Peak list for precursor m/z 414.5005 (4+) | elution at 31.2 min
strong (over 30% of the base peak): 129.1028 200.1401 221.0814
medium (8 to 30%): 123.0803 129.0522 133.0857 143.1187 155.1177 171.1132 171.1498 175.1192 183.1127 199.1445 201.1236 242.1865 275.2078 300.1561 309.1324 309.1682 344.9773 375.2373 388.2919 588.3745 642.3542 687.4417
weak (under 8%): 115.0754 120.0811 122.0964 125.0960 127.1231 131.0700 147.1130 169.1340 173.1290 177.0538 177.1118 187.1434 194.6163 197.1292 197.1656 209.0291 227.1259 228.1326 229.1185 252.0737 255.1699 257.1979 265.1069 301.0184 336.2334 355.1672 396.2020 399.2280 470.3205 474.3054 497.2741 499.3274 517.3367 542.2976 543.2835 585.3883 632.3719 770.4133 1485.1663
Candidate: (cam)-GIDKAVEVVVAELKK
Confidence in the match: 35%
Alternative assignments: GIDK(cam)AVEVVVAELKK, probability 25%; GID(cam)KAVEVVVAELKK, probability 10%; something unlisted, probability 30%
Measured neutral mass: 1653.973 Da
What each peak is under the best match: 129.1028 [y1-H2O]; 147.1130 [y1]; 200.1401 [a2]; 227.1259 [b4-H2O^2+]; 228.1326 [b2]; 257.1979 [y2-H2O]; 275.2078 [y2]; 300.1561 [internal-AVE]; 388.2919 [y3]; 399.2280 [internal-AVEV]; 499.3274 [y4-H2O]; 517.3367 [y4]; 542.2976 [b5]; 588.3745 [y5]; 687.4417 [y6]; 770.4133 [b7]

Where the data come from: Biological source: Nitrospira moscoviensis. Sample conditions: strain: M-1; genome: NZ_CP011801.1; material: cells; medium: NOB mineral salts medium with nitrite; setting: membrane bioreactor, steady state; extract: membrane protein fraction (DDM solubilised). The proteins had been digested by trypsin. Instrument | Q Exactive.